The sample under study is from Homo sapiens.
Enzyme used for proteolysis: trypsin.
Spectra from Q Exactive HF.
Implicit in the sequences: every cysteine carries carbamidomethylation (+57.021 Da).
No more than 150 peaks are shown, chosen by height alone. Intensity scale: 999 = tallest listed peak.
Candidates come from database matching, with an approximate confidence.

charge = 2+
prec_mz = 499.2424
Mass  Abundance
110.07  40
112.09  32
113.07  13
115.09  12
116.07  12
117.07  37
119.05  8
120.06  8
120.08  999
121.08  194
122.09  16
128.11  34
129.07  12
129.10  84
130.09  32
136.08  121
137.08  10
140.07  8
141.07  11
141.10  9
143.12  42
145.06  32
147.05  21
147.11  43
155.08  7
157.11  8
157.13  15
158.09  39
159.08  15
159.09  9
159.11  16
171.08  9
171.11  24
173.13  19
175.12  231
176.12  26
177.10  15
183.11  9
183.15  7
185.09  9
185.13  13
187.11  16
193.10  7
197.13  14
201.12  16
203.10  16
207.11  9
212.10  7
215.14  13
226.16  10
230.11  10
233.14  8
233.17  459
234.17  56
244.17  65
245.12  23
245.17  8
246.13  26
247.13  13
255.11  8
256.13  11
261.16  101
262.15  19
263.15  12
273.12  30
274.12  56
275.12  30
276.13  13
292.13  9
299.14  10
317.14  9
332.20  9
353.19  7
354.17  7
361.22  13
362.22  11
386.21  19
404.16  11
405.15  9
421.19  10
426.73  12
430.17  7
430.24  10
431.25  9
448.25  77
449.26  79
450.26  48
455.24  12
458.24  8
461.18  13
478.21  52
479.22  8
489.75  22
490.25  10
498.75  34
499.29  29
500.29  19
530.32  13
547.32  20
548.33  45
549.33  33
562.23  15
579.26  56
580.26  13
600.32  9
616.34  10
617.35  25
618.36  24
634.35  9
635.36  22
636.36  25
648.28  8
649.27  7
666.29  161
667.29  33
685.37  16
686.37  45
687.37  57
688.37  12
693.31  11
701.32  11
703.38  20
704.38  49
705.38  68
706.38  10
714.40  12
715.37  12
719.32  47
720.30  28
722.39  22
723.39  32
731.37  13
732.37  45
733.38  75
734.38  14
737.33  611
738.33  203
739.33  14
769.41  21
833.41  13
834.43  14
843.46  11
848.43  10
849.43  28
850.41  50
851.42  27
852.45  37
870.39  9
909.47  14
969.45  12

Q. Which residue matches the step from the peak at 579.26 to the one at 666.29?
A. Between the peaks lies a gap of 87.03, matching serine (S), for which the residue mass is 87.03.

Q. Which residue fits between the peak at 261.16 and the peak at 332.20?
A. The residue mass of alanine (A) is 71.04, which matches the gap of 71.04.

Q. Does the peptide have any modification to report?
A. None.

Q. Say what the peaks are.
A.
* 175.12 = y1
* 421.19 = y3
* 478.21 = y4
* 579.26 = y5
* 666.29 = y6
* 737.33 = y7
* 850.41 = y8
* 261.16 = b2
* 332.20 = b3
* 157.11 = y1-H2O
* 158.09 = y1-NH3
* 273.12 = y2-NH3
* 404.16 = y3-NH3
* 461.18 = y4-NH3
* 562.23 = y5-NH3
* 648.28 = y6-H2O
* 719.32 = y7-H2O
* 720.30 = y7-NH3
* 233.17 = a2
* 141.07 = internal-AS-H2O
* 157.13 = internal-IA-CO
* 159.08 = internal-AS
* 185.13 = internal-IA
* 317.14 = internal-ASTG
* 405.15 = internal-TGMD
* 112.09 = Imm-R-NH3
* 120.08 = Imm-F
* 121.08 = Imm-F isotope
* 122.09 = Imm-F 2nd isotope
* 159.09 = y1-NH3 isotope
* 176.12 = y1 isotope
* 234.17 = a2 isotope
* 479.22 = y4 isotope
* 580.26 = y5 isotope
* 667.29 = y6 isotope
* 738.33 = y7 isotope
* 739.33 = y7 2nd isotope
* 851.42 = y8 isotope

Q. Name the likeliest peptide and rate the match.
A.
* FIASTGMDR (confidence 99%)